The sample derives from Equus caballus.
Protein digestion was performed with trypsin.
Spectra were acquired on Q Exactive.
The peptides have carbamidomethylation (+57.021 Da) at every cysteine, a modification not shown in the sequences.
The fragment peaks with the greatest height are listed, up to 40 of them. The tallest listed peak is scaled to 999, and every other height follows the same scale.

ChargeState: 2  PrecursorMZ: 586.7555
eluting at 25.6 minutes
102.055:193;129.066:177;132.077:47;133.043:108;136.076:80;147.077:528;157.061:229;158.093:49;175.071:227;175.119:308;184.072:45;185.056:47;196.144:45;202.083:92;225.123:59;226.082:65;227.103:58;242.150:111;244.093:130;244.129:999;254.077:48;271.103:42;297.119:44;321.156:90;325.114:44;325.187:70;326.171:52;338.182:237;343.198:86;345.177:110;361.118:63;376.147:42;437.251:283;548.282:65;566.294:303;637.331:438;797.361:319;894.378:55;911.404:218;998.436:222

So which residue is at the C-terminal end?
R (arginine).

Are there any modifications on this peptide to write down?
No modification to report.

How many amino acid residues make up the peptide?
The peptide has 10 residues.

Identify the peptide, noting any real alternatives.
SSSNCAEVYR
Confidence in the match: 99%

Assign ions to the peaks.
* 147.077 = a2
* 637.331 = y5
* 797.361 = y6
* 175.119 = y1
* 566.294 = y4
* 437.251 = y3
* 338.182 = y2
* 157.061 = b2-H2O
* 175.071 = b2
* 998.436 = y8
* 911.404 = y7
* 102.055 = immonium E
* 244.093 = b3-H2O
* 133.043 = immonium C(cam)
* 202.083 = internal SN
* 321.156 = y2-NH3
* 136.076 = immonium Y
* 548.282 = y4-H2O
* 361.118 = internal CAE
* 894.378 = y7-NH3
* 158.093 = y1-NH3
* 184.072 = internal SN-H2O
* 376.147 = b4